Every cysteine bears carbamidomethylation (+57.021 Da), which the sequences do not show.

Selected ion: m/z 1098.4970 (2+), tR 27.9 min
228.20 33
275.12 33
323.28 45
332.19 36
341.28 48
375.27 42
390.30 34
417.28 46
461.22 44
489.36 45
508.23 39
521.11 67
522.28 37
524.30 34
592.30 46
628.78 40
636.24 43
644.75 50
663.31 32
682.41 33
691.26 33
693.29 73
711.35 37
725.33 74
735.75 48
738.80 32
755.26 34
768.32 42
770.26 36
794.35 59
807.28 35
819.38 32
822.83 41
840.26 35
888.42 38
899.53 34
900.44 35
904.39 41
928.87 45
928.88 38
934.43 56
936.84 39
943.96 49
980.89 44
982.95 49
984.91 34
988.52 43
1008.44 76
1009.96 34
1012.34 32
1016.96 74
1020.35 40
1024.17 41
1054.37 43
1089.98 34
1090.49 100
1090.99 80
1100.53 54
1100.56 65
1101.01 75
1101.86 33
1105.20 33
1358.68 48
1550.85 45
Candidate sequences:
- VKLFPNSLDQTDMHGDSEY (fairly high)
Mods: none; Molecular formula: C95H142N24O34S; Calculated mass: 2194.9841 Da; Mass error: -2.1 ppm; Backbone bonds with an ion: 5 of 18; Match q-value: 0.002; Protein: Calreticulin (CALR, P27797); Position in protein: 110-128; Protein's organism: Homo sapiens; Observed mass: 2194.979 Da; Order not shown by the fragments: V1-K2, F4-L8, D9-Q10, T11-D12, M13-Y19
Ion assignments:
228.20 33 "b2"
275.12 33 "none"
323.28 45 "b3-H2O"
332.19 36 "none"
341.28 48 "b3"
375.27 42 "none"
390.30 34 "none"
417.28 46 "none"
461.22 44 "none"
489.36 45 "none"
508.23 39 "none"
521.11 67 "none"
522.28 37 "none"
524.30 34 "none"
592.30 46 "none"
628.78 40 "none"
636.24 43 "none"
644.75 50 "none"
663.31 32 "none"
682.41 33 "b6-NH3"
691.26 33 "none"
693.29 73 "none"
711.35 37 "none"
725.33 74 "none"
735.75 48 "none"
738.80 32 "none"
755.26 34 "none"
768.32 42 "none"
770.26 36 "none"
794.35 59 "none"
807.28 35 "none"
819.38 32 "none"
822.83 41 "none"
840.26 35 "none"
888.42 38 "none"
899.53 34 "b8"
900.44 35 "none"
904.39 41 "none"
928.87 45 "none"
928.88 38 "none"
934.43 56 "none"
936.84 39 "none"
943.96 49 "none"
980.89 44 "none"
982.95 49 "none"
984.91 34 "y17 2+"
988.52 43 "none"
1008.44 76 "none"
1009.96 34 "none"
1012.34 32 "none"
1016.96 74 "none"
1020.35 40 "none"
1024.17 41 "none"
1054.37 43 "y9"
1089.98 34 "none"
1090.49 100 "none"
1090.99 80 "none"
1100.53 54 "none"
1100.56 65 "none"
1101.01 75 "none"
1101.86 33 "none"
1105.20 33 "none"
1358.68 48 "b12"
1550.85 45 "none"

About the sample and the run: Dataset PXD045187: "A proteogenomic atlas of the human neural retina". Source organism: Homo sapiens. Sample details: material: neural retina; clinical group: healthy (no visual impairment). The proteins underwent chymotrypsin digestion. The peptides were measured on timsTOF Pro 2. MS2 resolution: low (0.5 m/z tolerance).